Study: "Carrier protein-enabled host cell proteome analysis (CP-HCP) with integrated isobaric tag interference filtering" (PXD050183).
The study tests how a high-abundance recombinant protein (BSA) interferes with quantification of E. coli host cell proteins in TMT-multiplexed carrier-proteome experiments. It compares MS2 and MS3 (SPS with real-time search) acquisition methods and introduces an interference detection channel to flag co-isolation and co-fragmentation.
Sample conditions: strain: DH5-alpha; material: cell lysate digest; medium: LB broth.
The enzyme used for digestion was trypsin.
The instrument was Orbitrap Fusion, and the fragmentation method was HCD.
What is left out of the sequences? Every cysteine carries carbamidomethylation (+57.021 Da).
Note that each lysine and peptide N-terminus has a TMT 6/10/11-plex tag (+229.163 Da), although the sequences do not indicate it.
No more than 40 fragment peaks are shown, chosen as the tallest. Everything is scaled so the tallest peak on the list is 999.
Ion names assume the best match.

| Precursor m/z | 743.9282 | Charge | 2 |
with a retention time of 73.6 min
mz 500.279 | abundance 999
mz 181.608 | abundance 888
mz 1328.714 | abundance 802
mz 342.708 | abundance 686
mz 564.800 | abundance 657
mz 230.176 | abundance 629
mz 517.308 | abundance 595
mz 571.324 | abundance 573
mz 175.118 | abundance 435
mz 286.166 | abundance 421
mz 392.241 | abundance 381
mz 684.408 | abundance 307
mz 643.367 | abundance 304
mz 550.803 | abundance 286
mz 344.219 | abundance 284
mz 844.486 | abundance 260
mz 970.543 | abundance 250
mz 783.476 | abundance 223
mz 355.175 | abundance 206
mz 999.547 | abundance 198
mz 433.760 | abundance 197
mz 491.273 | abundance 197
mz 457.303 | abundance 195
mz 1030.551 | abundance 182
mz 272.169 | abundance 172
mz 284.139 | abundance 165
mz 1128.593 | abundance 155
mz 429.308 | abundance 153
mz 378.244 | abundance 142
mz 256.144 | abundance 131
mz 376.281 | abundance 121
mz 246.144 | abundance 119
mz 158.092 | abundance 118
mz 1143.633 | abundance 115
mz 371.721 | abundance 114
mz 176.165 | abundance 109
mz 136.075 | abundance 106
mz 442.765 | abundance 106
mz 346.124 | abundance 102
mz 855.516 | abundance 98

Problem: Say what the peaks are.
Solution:
158.09 → y1-17
175.12 → y1
344.22 → b1
429.31 → a2
457.30 → b2
500.28 → y5-17
517.31 → y5
643.37 → b4
844.49 → y8
855.52 → b6
970.54 → b7
1030.55 → y10
1143.63 → y11

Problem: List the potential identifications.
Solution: NIADVLDATVAR
Chance of being right: 99%